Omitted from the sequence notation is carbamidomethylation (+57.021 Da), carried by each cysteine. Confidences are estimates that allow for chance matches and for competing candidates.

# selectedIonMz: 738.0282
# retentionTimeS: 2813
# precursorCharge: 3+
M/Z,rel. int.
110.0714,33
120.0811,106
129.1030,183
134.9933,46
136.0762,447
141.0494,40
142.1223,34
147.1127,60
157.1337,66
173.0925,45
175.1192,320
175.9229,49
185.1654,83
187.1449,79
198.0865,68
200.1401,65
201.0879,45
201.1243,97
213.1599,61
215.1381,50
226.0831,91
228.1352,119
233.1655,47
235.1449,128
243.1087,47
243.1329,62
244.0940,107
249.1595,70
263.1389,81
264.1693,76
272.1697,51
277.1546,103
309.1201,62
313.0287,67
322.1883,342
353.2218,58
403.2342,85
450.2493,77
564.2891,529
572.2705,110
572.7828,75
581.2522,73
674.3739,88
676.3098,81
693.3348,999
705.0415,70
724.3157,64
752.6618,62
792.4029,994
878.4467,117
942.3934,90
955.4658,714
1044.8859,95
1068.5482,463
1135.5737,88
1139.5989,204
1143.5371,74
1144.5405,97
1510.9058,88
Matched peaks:
120.0811	immonium F
136.0762	immonium Y
173.0925	a2
175.1192	y1
200.1401	int NL-28
201.0879	b2
226.0831	int EN-18
228.1352	int NL
235.1449	int YV-28
243.1087	int NQ
244.0940	int EN
249.1595	int LY-28
263.1389	int YV
277.1546	int LY
322.1883	y2
450.2493	y3
564.2891	y4
572.2705	b11^2
676.3098	y5-17
693.3348	y5
792.4029	y6
942.3934	b9-17
955.4658	y7
1068.5482	y8
1139.5989	y9
1143.5371	b11
1144.5405	b11 13C
Peptide matches:
1. EAGSQKDENLALYVENQFR picked at isotope +1 (prob. 90%)
Molecular formula: C95H147N27O34
Calculated mass: 2210.0604 Da
Share of listed intensity explained: 74%
Cleavages seen: 10 of 18
Protein: Transferrin receptor protein 1 (TFRC, P02786)
Taxon: Homo sapiens
Residues whose order the peaks leave open: E1-A2, G3-L10

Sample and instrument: Organism: Homo sapiens. For digestion, trypsin was used. Fragmentation = HCD.